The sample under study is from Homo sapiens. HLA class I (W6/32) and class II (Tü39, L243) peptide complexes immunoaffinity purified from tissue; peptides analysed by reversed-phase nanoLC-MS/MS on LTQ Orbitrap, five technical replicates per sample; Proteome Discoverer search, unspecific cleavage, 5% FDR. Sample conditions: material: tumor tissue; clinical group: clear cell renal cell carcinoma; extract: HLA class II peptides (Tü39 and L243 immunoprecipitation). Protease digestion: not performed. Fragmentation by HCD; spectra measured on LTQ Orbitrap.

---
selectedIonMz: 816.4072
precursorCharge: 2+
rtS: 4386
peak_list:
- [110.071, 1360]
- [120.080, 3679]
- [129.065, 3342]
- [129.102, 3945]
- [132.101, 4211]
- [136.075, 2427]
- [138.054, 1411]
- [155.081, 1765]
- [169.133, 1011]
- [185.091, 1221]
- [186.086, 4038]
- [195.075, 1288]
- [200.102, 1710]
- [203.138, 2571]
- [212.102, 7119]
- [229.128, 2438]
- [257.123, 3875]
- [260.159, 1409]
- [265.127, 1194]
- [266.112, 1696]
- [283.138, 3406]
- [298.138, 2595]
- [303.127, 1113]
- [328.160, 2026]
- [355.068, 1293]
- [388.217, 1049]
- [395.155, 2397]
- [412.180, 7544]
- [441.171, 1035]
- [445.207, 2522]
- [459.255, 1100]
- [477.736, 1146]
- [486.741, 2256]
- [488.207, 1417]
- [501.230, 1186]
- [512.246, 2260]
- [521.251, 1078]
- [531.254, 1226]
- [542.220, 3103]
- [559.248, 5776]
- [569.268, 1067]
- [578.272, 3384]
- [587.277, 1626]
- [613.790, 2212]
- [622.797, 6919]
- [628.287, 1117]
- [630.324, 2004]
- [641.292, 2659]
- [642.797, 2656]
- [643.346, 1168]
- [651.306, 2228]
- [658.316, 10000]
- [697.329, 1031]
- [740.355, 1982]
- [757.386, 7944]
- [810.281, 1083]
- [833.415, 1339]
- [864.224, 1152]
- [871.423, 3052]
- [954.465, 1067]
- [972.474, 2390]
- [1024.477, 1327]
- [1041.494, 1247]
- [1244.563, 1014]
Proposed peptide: NPAEFVVNTSNAGAGAL [0.99]
Modifications: none | Elemental formula: C70H110N20O25 | Error: +2.9 ppm | Share of listed intensity explained: 64% | Backbone bonds with an ion: 13 of 16 | Source protein: Filamin-A (FLNA, P21333) | Position in protein: 2446-2462 | Measured neutral mass: 1630.800 Da | Order not shown by the fragments: N1-P2, S10-N11, G13-A14
Ions assigned: 132.101 = y1, 203.138 = y2, 260.159 = y3, 388.217 = y5, 459.255 = y6, 212.102 = b2, 283.138 = b3, 412.180 = b4, 559.248 = b5, 658.316 = b6, 757.386 = b7, 871.423 = b8, 972.474 = b9, 195.075 = b2-NH3, 265.127 = b3-H2O, 266.112 = b3-NH3, 395.155 = b4-NH3, 542.220 = b5-NH3, 641.292 = b6-NH3, 740.355 = b7-NH3, 954.465 = b9-H2O, 1041.494 = b10-H2O, 531.254 = a5, 630.324 = a6, 129.065 = AG internal, 186.086 = NA internal, 200.102 = AGA internal, 257.123 = AGAG internal, 298.138 = PAE internal, 303.127 = NTS internal, 445.207 = PAEF internal, 643.346 = PAEFVV internal, 120.080 = immonium F